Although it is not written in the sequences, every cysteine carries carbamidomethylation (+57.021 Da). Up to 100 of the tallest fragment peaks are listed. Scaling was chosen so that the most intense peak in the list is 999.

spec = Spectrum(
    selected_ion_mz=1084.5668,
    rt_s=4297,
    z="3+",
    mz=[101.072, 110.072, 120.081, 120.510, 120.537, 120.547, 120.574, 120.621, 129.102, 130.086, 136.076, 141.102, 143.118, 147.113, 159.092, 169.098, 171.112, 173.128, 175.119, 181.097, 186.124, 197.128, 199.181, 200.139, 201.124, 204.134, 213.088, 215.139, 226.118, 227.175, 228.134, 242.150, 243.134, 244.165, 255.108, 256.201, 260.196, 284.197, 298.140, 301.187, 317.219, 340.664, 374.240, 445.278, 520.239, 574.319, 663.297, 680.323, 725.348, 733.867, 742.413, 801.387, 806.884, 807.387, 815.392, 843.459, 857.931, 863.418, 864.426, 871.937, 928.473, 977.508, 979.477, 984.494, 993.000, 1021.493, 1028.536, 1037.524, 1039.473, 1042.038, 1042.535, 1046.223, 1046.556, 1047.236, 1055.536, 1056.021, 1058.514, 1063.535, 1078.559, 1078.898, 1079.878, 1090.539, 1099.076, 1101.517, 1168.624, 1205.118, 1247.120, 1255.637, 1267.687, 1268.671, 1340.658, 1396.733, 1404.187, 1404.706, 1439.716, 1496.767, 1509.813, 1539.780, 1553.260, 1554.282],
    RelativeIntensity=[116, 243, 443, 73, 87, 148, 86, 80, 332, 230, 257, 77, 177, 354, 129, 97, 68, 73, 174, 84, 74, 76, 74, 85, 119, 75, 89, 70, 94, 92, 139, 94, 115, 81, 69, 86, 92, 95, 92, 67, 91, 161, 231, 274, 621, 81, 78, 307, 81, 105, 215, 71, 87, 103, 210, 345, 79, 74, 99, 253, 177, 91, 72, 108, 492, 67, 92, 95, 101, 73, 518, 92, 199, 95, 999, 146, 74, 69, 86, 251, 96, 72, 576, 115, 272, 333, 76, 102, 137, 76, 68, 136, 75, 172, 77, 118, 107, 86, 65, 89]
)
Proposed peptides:
1. DRHRDFPDVLSGAYIIEVIPDTPAEAGGLK [fair, 70%]
2. DRHRDFPDVISGAYIIEVIPDTPAEAGGLK [speculative, 30%]
Measured neutral mass: 3250.679 Da
Assigned peaks for the first candidate: immonium H 110.072, immonium F 120.081, y1-H2O 129.102, y1-NH3 130.086, immonium Y 136.076, int PA-CO 141.102, int GL-CO 143.118, y1 147.113, int PA 169.098, int GL 171.112, int LS-CO 173.128, int II-CO 199.181, int LS 201.124, int PD 213.088, int IE-CO 215.139, int II 227.175, int GGL 228.134, int IE 243.134, b2-NH3 255.108, y2 260.196, int PAE 298.140, y3 317.219, b5(2+) 340.664, y4 374.240, y5 445.278, b8(2+) 520.239, y6 574.319, b5-NH3 663.297, b5 680.323, b13-NH3(2+) 725.348, b13(2+) 733.867, y8 742.413, b14-NH3(2+) 806.884, b14-NH3(2+) 13C 807.387, b14(2+) 815.392, y9 843.459, b15-NH3(2+) 863.418, b15(2+) 871.937, b16(2+) 928.473, b17-NH3(2+) 984.494, b17(2+) 993.000, y11-H2O 1037.524, b8 1039.473, b18(2+) 1042.535, y29(3+) 1046.223, y29(3+) 13C 1046.556, y11 1055.536, precursor-H2O(3+) 1078.559, precursor-NH3(3+) 1078.898, b19(2+) 1099.076, y12 1168.624, b21(2+) 1205.118, b22-NH3(2+) 1247.120, b22(2+) 1255.637, y13 1267.687, y14 1396.733, b25(2+) 1404.187, b26(2+) 1439.716, y15 1509.813

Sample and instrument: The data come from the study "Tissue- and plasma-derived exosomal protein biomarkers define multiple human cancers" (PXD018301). Species listed for the study: Homo sapiens and Mus musculus. The study profiles the proteome of exosomes and exomeres from cancer cell lines, tissue explants, plasma and other bodily fluids to find pan-exosome markers and cancer-specific exosomal protein biomarkers. The sample: strain: 4T1 (breast cancer cell line); material: exosomes from cell culture supernatant; extract: sequential ultracentrifugation, tryptic digest. The digesting enzyme was trypsin. Dissociation method: HCD.